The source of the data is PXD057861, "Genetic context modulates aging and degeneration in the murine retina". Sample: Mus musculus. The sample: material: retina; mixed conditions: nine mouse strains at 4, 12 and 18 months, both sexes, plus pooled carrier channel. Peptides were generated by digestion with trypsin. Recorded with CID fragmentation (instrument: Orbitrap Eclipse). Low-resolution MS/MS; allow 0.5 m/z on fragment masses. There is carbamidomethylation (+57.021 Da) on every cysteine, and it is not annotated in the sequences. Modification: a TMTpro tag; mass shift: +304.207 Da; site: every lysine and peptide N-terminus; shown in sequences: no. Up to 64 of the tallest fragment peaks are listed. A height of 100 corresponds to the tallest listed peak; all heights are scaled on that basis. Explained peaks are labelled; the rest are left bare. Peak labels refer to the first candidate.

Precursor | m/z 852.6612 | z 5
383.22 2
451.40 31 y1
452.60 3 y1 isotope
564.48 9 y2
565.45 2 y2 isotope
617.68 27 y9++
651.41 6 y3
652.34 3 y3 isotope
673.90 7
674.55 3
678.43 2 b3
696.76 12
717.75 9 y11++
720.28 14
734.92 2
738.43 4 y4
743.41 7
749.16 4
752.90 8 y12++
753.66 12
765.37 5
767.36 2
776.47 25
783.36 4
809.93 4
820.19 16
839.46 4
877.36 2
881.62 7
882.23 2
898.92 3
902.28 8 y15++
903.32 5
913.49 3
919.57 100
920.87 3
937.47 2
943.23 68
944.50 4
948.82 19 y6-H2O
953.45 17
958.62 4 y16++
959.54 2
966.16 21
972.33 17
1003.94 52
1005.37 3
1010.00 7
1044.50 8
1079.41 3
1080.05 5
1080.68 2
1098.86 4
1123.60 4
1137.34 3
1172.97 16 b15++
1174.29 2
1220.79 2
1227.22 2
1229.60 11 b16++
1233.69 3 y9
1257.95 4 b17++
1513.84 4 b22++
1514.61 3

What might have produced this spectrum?
#1 MIEEDTEEEEDKASVLGQLASLPGLDLSSLK 0.99

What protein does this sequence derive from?
Complexin-3 (Cplx3, Q8R1B5), residues 108 to 138.